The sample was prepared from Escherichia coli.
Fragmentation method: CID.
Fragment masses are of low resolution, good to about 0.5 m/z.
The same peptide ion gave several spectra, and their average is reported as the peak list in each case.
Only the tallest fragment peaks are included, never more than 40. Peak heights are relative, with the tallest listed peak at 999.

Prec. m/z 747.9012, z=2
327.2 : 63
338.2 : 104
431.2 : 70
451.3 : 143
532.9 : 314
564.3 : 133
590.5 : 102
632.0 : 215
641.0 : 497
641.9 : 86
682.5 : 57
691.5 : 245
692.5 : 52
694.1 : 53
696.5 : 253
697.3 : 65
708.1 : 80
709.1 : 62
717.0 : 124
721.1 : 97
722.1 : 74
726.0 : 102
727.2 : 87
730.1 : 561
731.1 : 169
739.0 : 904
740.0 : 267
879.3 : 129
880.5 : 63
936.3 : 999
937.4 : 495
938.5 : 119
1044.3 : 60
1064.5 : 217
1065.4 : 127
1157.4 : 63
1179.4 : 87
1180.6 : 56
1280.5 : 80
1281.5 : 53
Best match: LTTDKGEWLLYR
Probability correct: 99%
Also possible: nothing close
Modifications: none
Molecular formula: C69H107N17O20
Monoisotopic mass: 1493.7878 Da
Explained intensity: 68%
Backbone bonds with an ion: 9 of 11
Protein match: Glycine--tRNA ligase beta subunit (glyS, P00961)
Organism: Escherichia coli
Residues whose order the peaks leave open: E7-W8, Y11-R12
Ions assigned:
y2	338.2
b4	431.2
y3	451.3
y8^2	532.9
y4	564.3
y9^2	590.5
y10-H2O^2	632.0
y10^2	641.0
y11-H2O^2	682.5
y11^2	691.5
parent-H2O^2	739.0
y6	879.3
y7	936.3
y7 iso1	937.4
b9	1044.3
y8	1064.5
y8 iso1	1065.4
b10	1157.4
y9	1179.4
y9 iso1	1180.6
y10	1280.5
y10 iso1	1281.5